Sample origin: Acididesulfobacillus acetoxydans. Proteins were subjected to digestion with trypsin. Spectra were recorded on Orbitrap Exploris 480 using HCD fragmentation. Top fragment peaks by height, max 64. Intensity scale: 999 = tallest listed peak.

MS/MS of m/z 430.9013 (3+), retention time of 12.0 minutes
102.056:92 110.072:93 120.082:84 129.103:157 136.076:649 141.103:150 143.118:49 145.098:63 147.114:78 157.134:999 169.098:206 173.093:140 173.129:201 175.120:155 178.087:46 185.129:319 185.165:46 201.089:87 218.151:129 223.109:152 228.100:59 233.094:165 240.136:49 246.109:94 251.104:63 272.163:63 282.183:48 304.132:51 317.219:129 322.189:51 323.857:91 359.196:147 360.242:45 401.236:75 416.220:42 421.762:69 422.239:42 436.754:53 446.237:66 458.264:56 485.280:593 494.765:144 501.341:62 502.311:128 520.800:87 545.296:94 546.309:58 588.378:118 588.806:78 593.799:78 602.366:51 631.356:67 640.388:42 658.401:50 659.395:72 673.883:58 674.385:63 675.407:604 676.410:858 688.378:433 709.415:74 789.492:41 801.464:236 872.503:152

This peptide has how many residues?
A total of 13 residues.

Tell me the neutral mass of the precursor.
The calculation (m/z − 1.00728) × 3 returns 1289.682 Da.

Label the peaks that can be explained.
175.120 = y1 +R, 360.242 = y3 +GK, 502.311 = y5 +AA, 631.356 = y6 +E, 688.378 = y7 +G, 801.464 = y8 +L, 401.236 = y8^2, 872.503 = y9 +A, 436.754 = y9^2, 485.280 = y10^2 +P, 323.857 = y10^3, 520.800 = y11^2 +A, 251.104 = b2 +YS, 233.094 = b2-H2O, 304.132 = b3-H2O, 223.109 = a2, 240.136 = int. APA, 282.183 = int. PAL, 102.056 = imm E, 136.076 = imm Y

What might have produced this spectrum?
{"YSAPALGEAAGKR": "99%"}